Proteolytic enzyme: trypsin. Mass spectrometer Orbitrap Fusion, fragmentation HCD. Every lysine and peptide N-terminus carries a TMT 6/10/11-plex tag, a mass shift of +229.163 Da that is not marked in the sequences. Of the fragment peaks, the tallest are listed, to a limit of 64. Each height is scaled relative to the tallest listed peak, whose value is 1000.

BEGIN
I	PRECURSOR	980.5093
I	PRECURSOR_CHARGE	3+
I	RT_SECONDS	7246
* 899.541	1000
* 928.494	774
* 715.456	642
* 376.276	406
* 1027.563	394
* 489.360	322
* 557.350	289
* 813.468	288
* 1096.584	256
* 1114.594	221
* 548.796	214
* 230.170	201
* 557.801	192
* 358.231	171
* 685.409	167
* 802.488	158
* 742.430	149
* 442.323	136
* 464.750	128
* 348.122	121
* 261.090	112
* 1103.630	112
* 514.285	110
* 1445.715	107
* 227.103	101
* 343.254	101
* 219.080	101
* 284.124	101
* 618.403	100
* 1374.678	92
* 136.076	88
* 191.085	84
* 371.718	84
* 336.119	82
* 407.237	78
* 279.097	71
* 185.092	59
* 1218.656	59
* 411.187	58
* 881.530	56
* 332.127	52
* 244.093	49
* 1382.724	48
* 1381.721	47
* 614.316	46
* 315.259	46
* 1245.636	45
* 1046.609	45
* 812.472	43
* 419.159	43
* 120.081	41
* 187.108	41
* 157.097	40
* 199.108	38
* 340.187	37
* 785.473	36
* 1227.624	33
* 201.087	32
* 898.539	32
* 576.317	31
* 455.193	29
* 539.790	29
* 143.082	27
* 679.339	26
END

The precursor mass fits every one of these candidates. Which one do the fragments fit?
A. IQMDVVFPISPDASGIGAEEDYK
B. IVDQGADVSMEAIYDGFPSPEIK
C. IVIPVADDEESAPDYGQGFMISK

It's B: IVDQGADVSMEAIYDGFPSPEIK. Totals of matched b and y ions: 2 for A, 23 for B and 6 for C.

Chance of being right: 0.99
Assignments:
899.541,y6+
928.494,b7+
715.456,y4+
376.276,y1+
1027.563,b8+
489.360,y2+
557.350,b3+
813.468,b6+
1096.584,b9-H2O+
1114.594,b9+
230.170,intact tag
358.231,y4++
685.409,b4+
802.488,y5+
742.430,b5+
442.323,b2+
348.122,int. SME
261.090,int. ME
1103.630,y8+
1445.715,b12+
227.103,int. PE
343.254,b1+
219.080,int. SM
618.403,y3+
1374.678,b11+
136.076,imm. Y
191.085,int. SM-CO
336.119,int. YDG
279.097,int. YD
185.092,int. PS
1218.656,y9+
411.187,int. PSPE
881.530,y6-H2O+
332.127,int. MEA
244.093,int. DQ
1382.724,y10+ isotope
1381.721,y10+
315.259,a1+
1245.636,b10+
1046.609,y7+
419.159,int. SMEA
120.081,imm. F
187.108,int. VS
157.097,int. PS-CO
199.108,int. PE-CO
340.187,int. PEI
785.473,a6+
1227.624,b10-H2O+
201.087,int. EA